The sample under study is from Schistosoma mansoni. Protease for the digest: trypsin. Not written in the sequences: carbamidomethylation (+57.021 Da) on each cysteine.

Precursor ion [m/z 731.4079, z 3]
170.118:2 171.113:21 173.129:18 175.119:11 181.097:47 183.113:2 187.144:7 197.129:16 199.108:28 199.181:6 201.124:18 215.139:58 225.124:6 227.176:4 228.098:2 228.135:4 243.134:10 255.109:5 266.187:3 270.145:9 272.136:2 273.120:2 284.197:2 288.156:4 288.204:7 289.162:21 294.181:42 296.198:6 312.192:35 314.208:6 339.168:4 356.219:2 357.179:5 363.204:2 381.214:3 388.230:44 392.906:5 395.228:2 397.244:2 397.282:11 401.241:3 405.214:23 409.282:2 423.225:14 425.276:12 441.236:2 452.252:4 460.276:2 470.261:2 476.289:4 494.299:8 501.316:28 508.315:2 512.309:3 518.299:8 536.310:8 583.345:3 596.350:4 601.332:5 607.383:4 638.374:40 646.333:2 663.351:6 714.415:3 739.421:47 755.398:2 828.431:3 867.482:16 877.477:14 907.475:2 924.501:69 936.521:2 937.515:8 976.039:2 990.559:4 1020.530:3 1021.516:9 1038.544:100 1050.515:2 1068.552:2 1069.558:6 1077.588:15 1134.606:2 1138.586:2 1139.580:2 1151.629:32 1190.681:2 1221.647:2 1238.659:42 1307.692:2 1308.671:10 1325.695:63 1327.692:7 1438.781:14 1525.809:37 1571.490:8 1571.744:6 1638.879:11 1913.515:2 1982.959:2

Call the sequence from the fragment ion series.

Precursor m/z 731.4079 at 3+ works out to 2191.202 Da neutral mass.

y ladder from the C-terminus, baseline water + proton = 19.018:
y1 175.119: +156.101 = R
y2 289.162: +114.043 = N
y3 388.230: +99.068 = V
y4 501.316: +113.086 = L/I
y5 638.374: +137.058 = H
y6 739.421: +101.047 = T
y7 867.482: +128.061 = Q
y8 924.501: +57.019 = G
y9 1038.544: +114.043 = N
y10 1151.629: +113.085 = L/I
y11 1238.659: +87.030 = S
y12 1325.695: +87.036 = S
y13 1438.781: +113.086 = L/I
y14 1525.809: +87.028 = S
y15 1638.879: +113.070 = L/I
What remains between the final y ion and the whole peptide (MH+)? 553.33 = a gap of unknown composition

From a start of one proton (1.007), the b ions read from the N-terminal end:
b2 243.134: +242.127 = a gap that fits E + L/I, or K + N (order open)
b4 441.236: +198.102 = a gap that fits P + T (order open)

Across the two ladders, b 441.236 to the complement of y 1638.879: 113.10 = L/I

Reading, N- to C-terminus: [242.127][198.102]LLSLSSLNGQTHLVNR (unresolved stretches are given as masses). L stands for leucine or isoleucine, which have the same mass.

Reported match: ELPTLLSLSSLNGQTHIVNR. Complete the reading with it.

242.127: EL, 242.127 by calculation
198.102: PT, 198.100 by calculation
The whole peptide comes to 2191.196 Da, against 2191.202 measured.

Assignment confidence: secure, 99%
Assigned peaks:
171.113  int. PT-CO
173.129  int. LS-CO
175.119  y1
181.097  int. PT-H2O
183.113  int. LS-H2O
199.108  int. PT
199.181  int. LL-CO
201.124  int. LS
215.139  a2
225.124  b2-H2O
227.176  int. LL
228.135  int. LN
243.134  b2
270.145  int. SLS-H2O
272.136  y2-NH3
288.156  int. SLS
289.162  y2
296.198  int. LLS-H2O
312.192  a3
314.208  int. LLS
388.230  y3
401.241  int. LSLS
423.225  b4-H2O
425.276  int. LPTL
441.236  b4
501.316  y4
512.309  int. PTLLS
536.310  b5-H2O
638.374  y5
663.351  y12++
739.421  y6
867.482  y7
907.475  y8-NH3
924.501  y8
1020.530  y9-H2O
1021.516  y9-NH3
1038.544  y9
1134.606  y10-NH3
1151.629  y10
1238.659  y11
1307.692  y12-H2O
1308.671  y12-NH3
1325.695  y12
1438.781  y13
1525.809  y14
1638.879  y15